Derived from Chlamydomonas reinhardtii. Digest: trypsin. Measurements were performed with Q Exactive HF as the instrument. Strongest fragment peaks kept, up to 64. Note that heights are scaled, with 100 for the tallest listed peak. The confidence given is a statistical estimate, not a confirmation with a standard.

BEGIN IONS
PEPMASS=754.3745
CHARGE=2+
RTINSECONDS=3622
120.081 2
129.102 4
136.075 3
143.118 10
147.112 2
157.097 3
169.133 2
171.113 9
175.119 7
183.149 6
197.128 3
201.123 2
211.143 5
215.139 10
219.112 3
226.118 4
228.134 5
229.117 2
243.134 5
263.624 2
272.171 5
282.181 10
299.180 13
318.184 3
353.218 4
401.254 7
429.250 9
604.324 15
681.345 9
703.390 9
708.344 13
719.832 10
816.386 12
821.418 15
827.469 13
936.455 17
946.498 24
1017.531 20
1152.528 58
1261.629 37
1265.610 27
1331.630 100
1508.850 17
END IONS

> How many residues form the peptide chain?
The peptide is 12 residues long.

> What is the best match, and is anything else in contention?
EILDTDLC(cam)LYPR (confidence 99%)

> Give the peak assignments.
  136.075 immonium Y
  175.119 y1
  215.139 a2
  243.134 b2
  272.171 y2
  681.345 y11-NH3++
  708.344 y5
  821.418 y6
  936.455 y7
  1152.528 y9
  1265.610 y10

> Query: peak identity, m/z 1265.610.
m/z 1265.610 is assigned as y10, that is, the last 10 residues (LDTDLCLYPR), charge 1+.

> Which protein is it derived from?
Uncharacterized protein (CHLRE_13g587100v5, A8HUP3), residues 193 to 204.

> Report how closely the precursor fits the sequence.
We calculate m/z 754.3767, so the error is -2.9 ppm.